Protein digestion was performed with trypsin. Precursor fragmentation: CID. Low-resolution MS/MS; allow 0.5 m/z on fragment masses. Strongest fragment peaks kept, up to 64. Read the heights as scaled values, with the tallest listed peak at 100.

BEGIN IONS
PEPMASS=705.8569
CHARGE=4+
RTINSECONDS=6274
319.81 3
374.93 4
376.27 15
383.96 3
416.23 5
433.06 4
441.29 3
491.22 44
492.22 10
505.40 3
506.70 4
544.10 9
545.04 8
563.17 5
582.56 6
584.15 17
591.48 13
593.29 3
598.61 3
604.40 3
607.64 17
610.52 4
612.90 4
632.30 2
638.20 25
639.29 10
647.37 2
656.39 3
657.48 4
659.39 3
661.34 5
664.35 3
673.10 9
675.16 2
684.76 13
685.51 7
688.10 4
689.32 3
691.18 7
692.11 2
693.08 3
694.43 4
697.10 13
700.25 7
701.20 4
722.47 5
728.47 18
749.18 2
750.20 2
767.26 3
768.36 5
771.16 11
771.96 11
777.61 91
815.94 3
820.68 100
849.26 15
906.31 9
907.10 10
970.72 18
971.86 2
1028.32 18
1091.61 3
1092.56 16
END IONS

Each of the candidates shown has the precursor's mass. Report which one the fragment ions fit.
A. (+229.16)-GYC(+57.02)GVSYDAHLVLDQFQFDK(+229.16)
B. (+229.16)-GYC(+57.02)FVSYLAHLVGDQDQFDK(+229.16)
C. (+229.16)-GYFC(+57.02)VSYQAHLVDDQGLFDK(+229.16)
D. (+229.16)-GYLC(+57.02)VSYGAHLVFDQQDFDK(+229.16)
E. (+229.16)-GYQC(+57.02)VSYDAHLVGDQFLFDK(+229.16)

B
b and y ions matched to peaks: 11 for A, 18 for B, 6 for C, 13 for D and 5 for E.

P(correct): 99%
Annotated peaks:
* 820.68 = b12 2+
* 491.22 = y2
* 638.20 = y3
* 970.72 = b15 2+
* 1028.32 = b16 2+
* 376.27 = y1
* 697.10 = y10 2+
* 591.48 = y8 2+
* 771.16 = b11 2+
* 639.29 = y3 13C
* 492.22 = y2 13C
* 906.31 = b14 2+